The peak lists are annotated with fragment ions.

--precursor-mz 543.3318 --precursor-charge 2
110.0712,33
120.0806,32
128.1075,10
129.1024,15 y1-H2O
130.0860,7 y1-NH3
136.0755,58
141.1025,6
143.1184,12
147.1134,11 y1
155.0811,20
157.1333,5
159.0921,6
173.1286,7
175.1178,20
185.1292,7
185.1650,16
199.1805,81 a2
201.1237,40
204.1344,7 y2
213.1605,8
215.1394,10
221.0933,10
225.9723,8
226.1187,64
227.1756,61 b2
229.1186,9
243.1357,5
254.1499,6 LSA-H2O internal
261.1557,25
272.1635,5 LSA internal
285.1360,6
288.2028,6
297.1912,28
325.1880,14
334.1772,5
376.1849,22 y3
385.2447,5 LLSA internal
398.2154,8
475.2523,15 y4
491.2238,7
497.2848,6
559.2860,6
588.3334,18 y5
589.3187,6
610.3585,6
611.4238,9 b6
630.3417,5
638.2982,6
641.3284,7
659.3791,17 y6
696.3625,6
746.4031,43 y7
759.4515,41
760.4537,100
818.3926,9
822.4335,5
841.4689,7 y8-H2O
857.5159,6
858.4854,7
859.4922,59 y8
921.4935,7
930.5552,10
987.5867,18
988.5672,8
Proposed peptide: LLLSALVD[+57.0215]GK
Reliability: fair
Observed mass: 1084.649 Da

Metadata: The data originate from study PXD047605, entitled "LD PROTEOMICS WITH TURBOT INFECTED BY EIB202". Sample origin: Scophthalmus maximus. The sample: material: liver lipid droplets; time: 48 hours post-injection; treatment: PBS injection (control). Digestion was done with trypsin. Precursors were fragmented using HCD; instrument: Q Exactive HF.